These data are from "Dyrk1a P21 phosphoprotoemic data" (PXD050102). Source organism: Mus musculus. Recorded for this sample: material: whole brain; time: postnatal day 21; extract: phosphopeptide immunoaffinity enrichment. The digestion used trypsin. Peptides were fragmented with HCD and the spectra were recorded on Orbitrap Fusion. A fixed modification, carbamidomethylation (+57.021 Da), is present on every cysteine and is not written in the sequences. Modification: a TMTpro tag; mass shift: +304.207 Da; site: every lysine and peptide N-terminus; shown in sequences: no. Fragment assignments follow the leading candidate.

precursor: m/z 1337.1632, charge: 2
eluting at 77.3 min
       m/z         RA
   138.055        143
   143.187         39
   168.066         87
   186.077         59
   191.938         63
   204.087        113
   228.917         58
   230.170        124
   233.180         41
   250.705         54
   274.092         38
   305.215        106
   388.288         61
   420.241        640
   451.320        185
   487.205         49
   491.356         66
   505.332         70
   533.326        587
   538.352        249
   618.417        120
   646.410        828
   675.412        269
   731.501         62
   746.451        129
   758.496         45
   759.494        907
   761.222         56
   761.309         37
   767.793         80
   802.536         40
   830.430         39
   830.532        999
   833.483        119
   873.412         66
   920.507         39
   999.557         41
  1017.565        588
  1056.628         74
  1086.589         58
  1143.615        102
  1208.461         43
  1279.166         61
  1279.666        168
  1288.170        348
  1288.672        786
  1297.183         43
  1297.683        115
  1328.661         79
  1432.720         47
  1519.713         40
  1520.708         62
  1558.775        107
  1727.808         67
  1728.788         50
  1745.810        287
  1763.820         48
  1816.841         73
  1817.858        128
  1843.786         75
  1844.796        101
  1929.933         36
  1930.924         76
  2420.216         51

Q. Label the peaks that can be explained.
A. 451.320 = y1 +K, 538.352 = y2 +S, 675.412 = y3 +H, 746.451 = y4 +A, 833.483 = y5 +S, 920.507 = y6 +S, 1017.565 = y7 +P, 1843.786 = y14, 420.241 = b1 +D, 533.326 = b2 +I, 646.410 = b3 +I, 759.494 = b4 +L, 830.532 = b5 +A, 1056.628 = b7 +PE, 1432.720 = b10 +SCE, 999.557 = y7-H2O, 1086.589 = y8-H3PO4, 1143.615 = y9-H3PO4, 1519.713 = y12-H3PO4, 1745.810 = y14-H3PO4, 873.412 = y14-H3PO4 2+, 1816.841 = y15-H3PO4, 1929.933 = y16-H3PO4, 1558.775 = b12-H3PO4, 505.332 = a2, 618.417 = a3, 731.501 = a4, 802.536 = a5, 1288.170 = prec-H3PO4 2+, 305.215 = tag ion, 1288.672 = prec-H3PO4 2+ isotope, 1520.708 = y12-H3PO4 isotope, 1817.858 = y15-H3PO4 isotope, 1844.796 = y14 isotope, 1930.924 = y16-H3PO4 isotope

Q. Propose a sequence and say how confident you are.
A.
  DIILAPESCEGS[+79.9663]PSSAHSK 0.99

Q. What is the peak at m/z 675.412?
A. The m/z 675.412 peak is y3, meaning the last 3 residues (HSK), charge 1+.

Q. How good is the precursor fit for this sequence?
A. m/z calculated: 1337.1580. Resulting error: +3.9 ppm.

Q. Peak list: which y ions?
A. y1, y2, y3, y4, y5, y6, y7 and y14.

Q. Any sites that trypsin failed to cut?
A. It has none.